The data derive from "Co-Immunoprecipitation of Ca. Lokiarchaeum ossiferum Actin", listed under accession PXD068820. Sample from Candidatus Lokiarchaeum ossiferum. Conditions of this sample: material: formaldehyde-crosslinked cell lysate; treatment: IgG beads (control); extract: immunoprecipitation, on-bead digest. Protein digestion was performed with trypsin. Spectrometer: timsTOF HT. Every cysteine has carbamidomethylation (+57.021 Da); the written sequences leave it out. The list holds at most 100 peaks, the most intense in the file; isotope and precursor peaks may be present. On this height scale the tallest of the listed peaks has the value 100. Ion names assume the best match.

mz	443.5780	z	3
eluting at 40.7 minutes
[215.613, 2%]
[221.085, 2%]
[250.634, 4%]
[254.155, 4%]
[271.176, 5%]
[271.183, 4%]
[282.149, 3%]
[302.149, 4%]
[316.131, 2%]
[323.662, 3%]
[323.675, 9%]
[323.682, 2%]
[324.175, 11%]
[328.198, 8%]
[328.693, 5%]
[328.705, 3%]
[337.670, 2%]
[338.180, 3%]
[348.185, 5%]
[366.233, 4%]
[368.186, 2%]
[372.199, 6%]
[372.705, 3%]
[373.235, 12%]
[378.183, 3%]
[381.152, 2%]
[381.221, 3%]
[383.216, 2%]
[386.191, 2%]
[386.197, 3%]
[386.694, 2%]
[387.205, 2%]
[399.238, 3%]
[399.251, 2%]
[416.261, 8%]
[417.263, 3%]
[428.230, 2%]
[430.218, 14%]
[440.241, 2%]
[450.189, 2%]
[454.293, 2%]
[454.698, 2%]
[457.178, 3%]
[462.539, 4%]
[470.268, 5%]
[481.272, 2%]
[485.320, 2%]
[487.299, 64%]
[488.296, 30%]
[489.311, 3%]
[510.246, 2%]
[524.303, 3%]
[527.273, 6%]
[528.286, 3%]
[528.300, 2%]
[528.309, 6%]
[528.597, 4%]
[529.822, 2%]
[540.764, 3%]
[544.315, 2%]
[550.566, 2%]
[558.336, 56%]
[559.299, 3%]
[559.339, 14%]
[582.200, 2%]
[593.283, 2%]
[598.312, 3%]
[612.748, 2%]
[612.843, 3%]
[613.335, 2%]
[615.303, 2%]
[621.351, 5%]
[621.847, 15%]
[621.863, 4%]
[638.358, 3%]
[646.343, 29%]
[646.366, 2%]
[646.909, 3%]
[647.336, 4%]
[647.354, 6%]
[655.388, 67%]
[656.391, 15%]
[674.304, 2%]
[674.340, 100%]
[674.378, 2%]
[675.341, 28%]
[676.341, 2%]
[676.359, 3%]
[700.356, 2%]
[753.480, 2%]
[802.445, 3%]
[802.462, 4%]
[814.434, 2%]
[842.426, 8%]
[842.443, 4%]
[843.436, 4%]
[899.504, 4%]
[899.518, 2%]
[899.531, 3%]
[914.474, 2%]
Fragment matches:
416.261 y3 +QLR
487.299 y4 +A
558.336 y5 +A
655.388 y6 +P
328.198 y6²⁺
802.462 y7 +F
899.504 y8 +P
528.309 y9²⁺ +R
621.351 y10²⁺ +W
430.218 b3 +SWR
215.613 b3²⁺
527.273 b4 +P
674.340 b5 +F
337.670 b5²⁺
386.197 b6²⁺ +P
842.426 b7 +A
271.176 y2-NH3
399.238 y3-NH3
470.268 y4-NH3
638.358 y6-NH3
612.843 y10-NH3²⁺
510.246 b4-NH3
646.343 a5
814.434 a7
387.205 internal FPAA
440.241 internal WRP
417.263 y3 isotope
559.339 y5 isotope
656.391 y6 isotope
675.341 b5 isotope
676.341 b5 2nd isotope
843.436 b7 isotope
Peptide candidates:
#1 SWRPFPAAQLR (prob. 0.99)
Modifications: none
Monoisotopic mass: 1327.7149 Da
Explained intensity: 65%
Bond coverage: 8 of 10
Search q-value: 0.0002
From protein: Pyruvate synthase subunit PorA (NEF87_002874, A0ABY6HVV1)
Protein's organism: Candidatus Lokiarchaeum
Neutral mass: 1327.712 Da
Residues whose order the peaks leave open: Q9-R11